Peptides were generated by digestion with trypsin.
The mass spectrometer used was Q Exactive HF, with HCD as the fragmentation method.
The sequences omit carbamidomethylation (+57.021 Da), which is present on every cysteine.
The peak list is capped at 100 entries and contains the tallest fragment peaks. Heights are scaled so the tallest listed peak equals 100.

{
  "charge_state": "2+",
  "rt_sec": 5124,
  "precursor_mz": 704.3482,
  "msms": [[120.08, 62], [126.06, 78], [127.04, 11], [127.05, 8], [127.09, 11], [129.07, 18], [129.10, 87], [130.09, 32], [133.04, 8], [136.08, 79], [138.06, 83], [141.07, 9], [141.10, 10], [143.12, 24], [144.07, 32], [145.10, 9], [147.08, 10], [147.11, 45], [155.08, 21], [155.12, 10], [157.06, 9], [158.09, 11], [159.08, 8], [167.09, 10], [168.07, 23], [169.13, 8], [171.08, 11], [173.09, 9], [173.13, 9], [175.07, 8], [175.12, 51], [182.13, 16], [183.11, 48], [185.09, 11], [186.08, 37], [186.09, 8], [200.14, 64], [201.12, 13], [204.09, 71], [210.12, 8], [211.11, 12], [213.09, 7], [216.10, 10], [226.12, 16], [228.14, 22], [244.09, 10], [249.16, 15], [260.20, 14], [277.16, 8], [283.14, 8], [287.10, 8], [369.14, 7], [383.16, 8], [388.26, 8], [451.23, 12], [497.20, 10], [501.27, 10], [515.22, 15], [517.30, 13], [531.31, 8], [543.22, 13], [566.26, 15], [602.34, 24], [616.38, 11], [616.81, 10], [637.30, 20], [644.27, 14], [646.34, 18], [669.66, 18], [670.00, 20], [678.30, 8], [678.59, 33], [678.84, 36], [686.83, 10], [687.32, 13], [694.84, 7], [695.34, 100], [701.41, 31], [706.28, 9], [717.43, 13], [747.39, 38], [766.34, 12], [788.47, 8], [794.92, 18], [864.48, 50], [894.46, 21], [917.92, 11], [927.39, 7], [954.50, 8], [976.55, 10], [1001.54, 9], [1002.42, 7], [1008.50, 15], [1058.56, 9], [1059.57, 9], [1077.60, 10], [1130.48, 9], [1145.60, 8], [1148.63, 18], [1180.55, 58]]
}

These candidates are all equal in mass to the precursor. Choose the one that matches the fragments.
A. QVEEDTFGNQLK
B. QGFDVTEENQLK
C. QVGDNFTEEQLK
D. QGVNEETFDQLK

QVGDNFTEEQLK, candidate C.

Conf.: 99%
Peak identities: y1 = 147.11 | y2 = 260.20 | y3 = 388.26 | y4 = 517.30 | y5 = 646.34 | y6 = 747.39 | y7 = 894.46 | y8 = 1008.50 | y10 = 1180.55 | b2 = 228.14 | y1-H2O = 129.10 | y1-NH3 = 130.09 | b2-H2O = 210.12 | b2-NH3 = 211.11 | b4-NH3 = 383.16 | b5-NH3 = 497.20 | b6-NH3 = 644.27 | b9-H2O = 1002.42 | b10-H2O = 1130.48 | a2 = 200.14 | precursor-H2O++ = 695.34 | internal GDN = 287.10 | imm. F = 120.08